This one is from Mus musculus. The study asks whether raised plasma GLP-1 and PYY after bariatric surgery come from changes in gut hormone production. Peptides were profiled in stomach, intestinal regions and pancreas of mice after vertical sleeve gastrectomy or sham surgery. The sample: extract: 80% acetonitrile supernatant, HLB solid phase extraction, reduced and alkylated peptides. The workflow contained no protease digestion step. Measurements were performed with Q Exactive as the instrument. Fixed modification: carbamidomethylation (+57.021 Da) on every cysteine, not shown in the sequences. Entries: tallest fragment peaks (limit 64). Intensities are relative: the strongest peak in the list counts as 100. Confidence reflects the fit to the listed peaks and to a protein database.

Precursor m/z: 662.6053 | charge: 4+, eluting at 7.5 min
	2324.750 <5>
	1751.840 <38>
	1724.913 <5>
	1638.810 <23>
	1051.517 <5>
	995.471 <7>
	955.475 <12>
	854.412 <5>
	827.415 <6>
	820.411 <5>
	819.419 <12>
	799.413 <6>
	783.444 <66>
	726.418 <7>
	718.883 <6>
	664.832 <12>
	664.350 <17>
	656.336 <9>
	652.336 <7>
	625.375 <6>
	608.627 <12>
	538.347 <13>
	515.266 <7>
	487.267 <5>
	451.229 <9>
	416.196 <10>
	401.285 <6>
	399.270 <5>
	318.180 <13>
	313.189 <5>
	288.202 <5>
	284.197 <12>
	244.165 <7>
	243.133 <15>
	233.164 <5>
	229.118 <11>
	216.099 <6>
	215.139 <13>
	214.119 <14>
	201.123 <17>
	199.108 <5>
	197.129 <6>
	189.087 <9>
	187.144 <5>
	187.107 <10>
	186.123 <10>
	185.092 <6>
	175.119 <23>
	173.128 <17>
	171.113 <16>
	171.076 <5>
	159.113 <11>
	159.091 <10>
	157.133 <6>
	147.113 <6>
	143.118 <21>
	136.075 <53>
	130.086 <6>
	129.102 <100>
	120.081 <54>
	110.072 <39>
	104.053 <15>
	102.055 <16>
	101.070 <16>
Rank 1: IGLFVKAGSRYEDSNNLGTSHLLR, high
Mass error: +1.6 ppm | Bonds covered: 13 of 23 | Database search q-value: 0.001 | Protein match: Cytochrome b-c1 complex subunit 2, mitochondrial (Uqcrc2, Q9DB77) | Protein positions: 61-84 | Species: Mus musculus | Measured neutral mass: 2646.392 Da | Residues the ladder does not order: I1-G2, F4-K6, A7-D13, S14-N15
Ions assigned:
  175.119 y1
  288.202 y2
  401.285 y3
  538.347 y4
  625.375 y5
  313.189 y5(2+)
  726.418 y6
  783.444 y7
  995.471 y18(2+)
  171.113 b2
  284.197 b3
  718.883 b13(2+)
  819.419 b15(2+)
  1751.840 b16
  143.118 a2
  171.076 int. TS-H2O
  189.087 int. TS
  216.099 int. AGS
  318.180 int. GLF
  102.055 Imm-E
  110.072 Imm-H
  120.081 Imm-F
  136.075 Imm-Y